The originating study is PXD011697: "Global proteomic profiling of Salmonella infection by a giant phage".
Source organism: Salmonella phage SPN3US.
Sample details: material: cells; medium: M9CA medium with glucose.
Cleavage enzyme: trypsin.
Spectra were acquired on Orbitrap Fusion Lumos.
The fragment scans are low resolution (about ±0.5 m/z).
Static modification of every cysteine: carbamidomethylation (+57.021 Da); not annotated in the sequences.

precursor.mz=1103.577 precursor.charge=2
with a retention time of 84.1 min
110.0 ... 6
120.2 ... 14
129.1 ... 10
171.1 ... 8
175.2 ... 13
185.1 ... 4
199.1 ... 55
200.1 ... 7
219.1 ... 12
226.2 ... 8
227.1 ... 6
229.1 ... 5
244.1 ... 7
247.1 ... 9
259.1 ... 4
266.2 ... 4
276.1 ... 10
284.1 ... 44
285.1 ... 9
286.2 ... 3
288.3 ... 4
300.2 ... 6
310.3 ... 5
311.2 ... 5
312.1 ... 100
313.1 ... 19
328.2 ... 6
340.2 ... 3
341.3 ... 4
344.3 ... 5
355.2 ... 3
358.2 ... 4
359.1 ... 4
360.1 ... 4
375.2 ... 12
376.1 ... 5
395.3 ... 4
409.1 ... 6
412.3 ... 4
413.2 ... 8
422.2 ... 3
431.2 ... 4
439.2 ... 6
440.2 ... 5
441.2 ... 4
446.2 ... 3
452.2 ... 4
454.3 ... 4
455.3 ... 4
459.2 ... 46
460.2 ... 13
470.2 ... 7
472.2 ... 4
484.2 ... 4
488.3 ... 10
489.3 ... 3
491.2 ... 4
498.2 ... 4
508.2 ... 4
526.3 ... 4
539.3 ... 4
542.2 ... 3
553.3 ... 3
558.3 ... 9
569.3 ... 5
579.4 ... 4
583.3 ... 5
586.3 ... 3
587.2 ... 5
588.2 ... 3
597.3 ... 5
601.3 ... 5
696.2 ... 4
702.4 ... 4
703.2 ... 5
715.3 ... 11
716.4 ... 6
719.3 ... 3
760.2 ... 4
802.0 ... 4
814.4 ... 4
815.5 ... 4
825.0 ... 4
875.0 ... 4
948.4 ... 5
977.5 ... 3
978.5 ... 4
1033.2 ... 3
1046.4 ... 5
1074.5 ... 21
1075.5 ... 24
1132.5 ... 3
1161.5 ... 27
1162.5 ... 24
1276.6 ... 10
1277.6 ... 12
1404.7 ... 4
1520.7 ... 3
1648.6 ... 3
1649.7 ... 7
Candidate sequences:
1) [Delta:H(2)C(2)]-DGIFVEDKDSPYVNLIVTR | very likely, 90%
Modified residues: an acetaldehyde adduct on the N-terminus; Explained intensity: 56%; Bond coverage: 16 of 18; Observed mass: 2205.139 Da; Residues the ladder does not order: D1-G2, E6-D7
Peak annotations: 312.1 [b3] | 199.1 [b2] | 459.2 [b4] | 284.1 [a3] | 1161.5 [y10] | 1162.5 [y10 13C] | 1074.5 [y9] | 120.2 [Imm-F] | 460.2 [b4 13C] | 175.2 [y1] | 375.2 [y3] | 715.3 [y6] | 488.3 [y4] | 1276.6 [y11] | 276.1 [y2] | 558.3 [b5] | 171.1 [a2] | 470.2 [y4-H2O] | 716.4 [y6 13C] | 601.3 [y5] | 583.3 [y5-H2O] | 814.4 [y7] | 1404.7 [y12] | 358.2 [y3-NH3] | 825.0 [y14 2+] | 259.1 [y2-NH3] | 431.2 [a4] | 1132.5 [b10] | 977.5 [y8] | 489.3 [y4 13C]